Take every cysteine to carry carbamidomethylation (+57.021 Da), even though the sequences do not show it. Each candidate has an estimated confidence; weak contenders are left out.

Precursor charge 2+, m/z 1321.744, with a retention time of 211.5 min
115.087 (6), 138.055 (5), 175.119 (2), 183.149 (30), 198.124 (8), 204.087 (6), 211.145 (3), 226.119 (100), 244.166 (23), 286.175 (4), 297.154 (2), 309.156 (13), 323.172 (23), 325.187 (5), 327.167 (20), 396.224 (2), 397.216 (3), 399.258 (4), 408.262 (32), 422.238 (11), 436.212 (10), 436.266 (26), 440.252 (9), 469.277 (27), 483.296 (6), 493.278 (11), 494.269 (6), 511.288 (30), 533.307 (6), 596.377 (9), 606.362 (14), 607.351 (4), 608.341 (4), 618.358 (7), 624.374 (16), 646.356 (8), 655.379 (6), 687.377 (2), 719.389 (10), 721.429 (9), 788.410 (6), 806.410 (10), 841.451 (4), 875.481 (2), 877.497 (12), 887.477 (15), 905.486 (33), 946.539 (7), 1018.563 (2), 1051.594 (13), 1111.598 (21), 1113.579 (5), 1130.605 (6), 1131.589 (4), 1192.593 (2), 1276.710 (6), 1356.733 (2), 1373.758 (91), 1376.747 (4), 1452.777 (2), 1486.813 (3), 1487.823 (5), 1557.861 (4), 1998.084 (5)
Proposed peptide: (pyro)-QVPQPIPQTLALPPQPLWSVPQPK, probability 90%
PTMs: cyclisation to pyroglutamate on the N-terminus
Monoisotopic mass: 2641.4632 Da
Bond coverage: 11 of 23
Source protein: Beta-casein (CSN2, P05814)
Protein positions: 152-175
Organism: Homo sapiens
Neutral mass: 2641.473 Da
Stretches of unproven order: Q1-Q4, P5-I6, P7-L10, P14-Q15, P16-L17, S19-V20, P21-Q22, P23-K24
Explained peaks:
y2	244.166
y4	469.277
y6	655.379
y7	841.451
y9	1051.594
y11	1276.710
y12	1373.758
y12++	687.377
y13	1486.813
y14	1557.861
b4	436.212
b6	646.356
y12-NH3	1356.733
y16-H2O++	877.497
a6	618.358
internal-TLA	286.175
internal-PQT-H2O	309.156
internal-PQP	323.172
internal-VPQ	325.187
internal-PQT	327.167
internal-TLAL	399.258
internal-VPQP	422.238
internal-IPQT	440.252
internal-PQTLA	511.288
internal-PQPIP	533.307
internal-PQTLAL	624.374
internal-PPQPLW	719.389

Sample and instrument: The biological material was derived from Homo sapiens. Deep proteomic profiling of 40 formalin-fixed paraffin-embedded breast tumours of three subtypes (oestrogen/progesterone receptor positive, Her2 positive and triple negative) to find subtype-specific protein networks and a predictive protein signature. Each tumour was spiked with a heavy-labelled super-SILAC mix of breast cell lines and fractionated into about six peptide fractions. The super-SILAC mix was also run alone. The sample: material: breast tumour tissue (FFPE) spiked with super-SILAC mix. Dissociation method: HCD.